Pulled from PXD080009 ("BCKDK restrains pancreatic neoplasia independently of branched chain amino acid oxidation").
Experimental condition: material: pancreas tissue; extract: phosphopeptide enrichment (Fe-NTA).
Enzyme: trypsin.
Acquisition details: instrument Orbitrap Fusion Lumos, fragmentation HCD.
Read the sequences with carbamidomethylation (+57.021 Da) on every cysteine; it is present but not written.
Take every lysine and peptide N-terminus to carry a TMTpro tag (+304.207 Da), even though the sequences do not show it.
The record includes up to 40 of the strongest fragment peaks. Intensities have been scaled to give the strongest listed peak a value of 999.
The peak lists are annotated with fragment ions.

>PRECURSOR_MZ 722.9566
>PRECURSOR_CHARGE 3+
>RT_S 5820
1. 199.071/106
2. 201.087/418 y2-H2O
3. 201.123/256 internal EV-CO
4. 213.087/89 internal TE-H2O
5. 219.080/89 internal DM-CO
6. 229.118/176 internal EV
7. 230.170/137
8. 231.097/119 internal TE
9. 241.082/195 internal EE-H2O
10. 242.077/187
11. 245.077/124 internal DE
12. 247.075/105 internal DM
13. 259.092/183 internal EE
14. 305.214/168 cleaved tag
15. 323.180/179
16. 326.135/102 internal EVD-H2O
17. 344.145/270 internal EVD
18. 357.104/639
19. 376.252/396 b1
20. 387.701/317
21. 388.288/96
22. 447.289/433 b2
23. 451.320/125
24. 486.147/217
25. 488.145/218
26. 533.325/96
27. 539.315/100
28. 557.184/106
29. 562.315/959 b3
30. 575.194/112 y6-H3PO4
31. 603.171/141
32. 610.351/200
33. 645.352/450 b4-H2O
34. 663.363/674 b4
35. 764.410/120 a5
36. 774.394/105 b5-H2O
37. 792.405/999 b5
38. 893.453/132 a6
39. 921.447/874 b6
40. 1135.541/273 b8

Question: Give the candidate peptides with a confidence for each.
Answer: AADTEEVDIDMDS[Phospho]GDEA
Match confidence: 99%
Alternatives: -

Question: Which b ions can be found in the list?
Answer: b1, b2, b3, b4, b5, b6 and b8.